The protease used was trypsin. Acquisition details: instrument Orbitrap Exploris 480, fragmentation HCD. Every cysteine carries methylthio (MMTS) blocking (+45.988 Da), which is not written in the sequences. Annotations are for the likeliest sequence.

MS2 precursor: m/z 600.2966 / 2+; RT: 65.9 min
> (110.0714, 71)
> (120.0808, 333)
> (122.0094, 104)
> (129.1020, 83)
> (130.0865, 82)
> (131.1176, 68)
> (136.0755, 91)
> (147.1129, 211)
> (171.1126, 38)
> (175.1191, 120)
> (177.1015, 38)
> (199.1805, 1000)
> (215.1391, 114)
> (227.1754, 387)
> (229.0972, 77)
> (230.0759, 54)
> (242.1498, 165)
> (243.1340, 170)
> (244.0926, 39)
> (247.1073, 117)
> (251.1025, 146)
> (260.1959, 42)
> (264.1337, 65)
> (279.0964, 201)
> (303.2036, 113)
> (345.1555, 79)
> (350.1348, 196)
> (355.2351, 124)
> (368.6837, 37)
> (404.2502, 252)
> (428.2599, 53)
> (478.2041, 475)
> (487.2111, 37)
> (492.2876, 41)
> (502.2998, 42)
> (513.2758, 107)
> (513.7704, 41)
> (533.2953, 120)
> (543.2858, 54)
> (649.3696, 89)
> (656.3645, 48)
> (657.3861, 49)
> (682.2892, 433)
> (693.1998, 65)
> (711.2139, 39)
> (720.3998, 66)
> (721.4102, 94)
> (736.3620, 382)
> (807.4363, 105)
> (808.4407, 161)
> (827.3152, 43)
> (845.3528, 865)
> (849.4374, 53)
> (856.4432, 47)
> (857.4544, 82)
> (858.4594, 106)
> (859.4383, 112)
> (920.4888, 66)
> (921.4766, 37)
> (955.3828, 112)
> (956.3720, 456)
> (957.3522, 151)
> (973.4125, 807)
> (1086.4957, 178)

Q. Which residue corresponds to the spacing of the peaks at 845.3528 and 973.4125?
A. The interval measures 128.0597 and matches glutamine (Q), residue mass 128.0586.

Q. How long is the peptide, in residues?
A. Residues: 10.

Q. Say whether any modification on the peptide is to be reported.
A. No modification to report.

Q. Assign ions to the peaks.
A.
129.1020	y1-18
130.0865	y1-17
136.0755	Imm-Y
147.1129	y1
199.1805	a2
227.1754	b2
242.1498	internal LQ
303.2036	y3
355.2351	b3
404.2502	y4
478.2041	y8-18^2
487.2111	y8^2
533.2953	y5
682.2892	y6
845.3528	y7
973.4125	y8
1086.4957	y9

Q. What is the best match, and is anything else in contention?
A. LLQYCETGVK
Probability: 99%
Another precursor seems to contribute: EGGFSAFNQLK (2+), giving b3 244.0926, y2 260.1959, y4 502.2998, y5 649.3696, y6 720.3998, y7 807.4363